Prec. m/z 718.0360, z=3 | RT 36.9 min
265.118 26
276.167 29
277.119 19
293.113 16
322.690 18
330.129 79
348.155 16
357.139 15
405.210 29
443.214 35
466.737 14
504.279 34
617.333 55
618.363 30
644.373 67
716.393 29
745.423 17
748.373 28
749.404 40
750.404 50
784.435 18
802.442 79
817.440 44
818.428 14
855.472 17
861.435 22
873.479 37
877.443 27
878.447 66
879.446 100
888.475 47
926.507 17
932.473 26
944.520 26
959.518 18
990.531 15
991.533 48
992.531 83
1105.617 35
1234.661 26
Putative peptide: YEDGGILIAFEAAGTPTTGLR
Confidence: 0.90
Modified residues: none
Theoretical neutral mass: 2151.0848 Da
Precursor mass error: +0.6 ppm
Explained intensity: 28%
Precursor neutral mass: 2151.086 Da
Residues whose order the peaks leave open: Y1-E2, D3-I8, F10-E11, P16-R21
Fragment matches:
265.118 26 a2
276.167 29 ?
277.119 19 ?
293.113 16 b2
322.690 18 y6++
330.129 79 ?
348.155 16 internal AFE
357.139 15 ?
405.210 29 ?
443.214 35 ?
466.737 14 ?
504.279 34 ?
617.333 55 ?
618.363 30 ?
644.373 67 y6
716.393 29 ?
745.423 17 y7
748.373 28 ?
749.404 40 ?
750.404 50 ?
784.435 18 y8-H2O
802.442 79 y8
817.440 44 ?
818.428 14 ?
855.472 17 y9-H2O
861.435 22 b8
873.479 37 y9
877.443 27 ?
878.447 66 ?
879.446 100 ?
888.475 47 ?
926.507 17 y10-H2O
932.473 26 b9
944.520 26 y10
959.518 18 ?
990.531 15 ?
991.533 48 ?
992.531 83 ?
1105.617 35 ?
1234.661 26 ?
Further peaks fit a co-eluting peptide: AEELLEMLVETR (2+, m/z 716.87): y2 at 276.167, b3 at 330.129, y3 at 405.210, b4 at 443.214, y4 at 504.279, y7 at 877.443, y8 at 990.531

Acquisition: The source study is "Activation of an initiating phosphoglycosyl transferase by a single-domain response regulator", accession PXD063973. The sample comes from Myxococcus xanthus DK 1622. Cells grown exponentially in 1% CTT broth; whole-cell SLS lysis, trypsin digest and DIA, or biotin labelling, streptavidin pull-down and on-bead digest with DDA; nanoLC C18, Orbitrap Exploris 480, HCD. Digestion was done with trypsin. Note that the data were acquired on Orbitrap Exploris 480 with HCD fragmentation.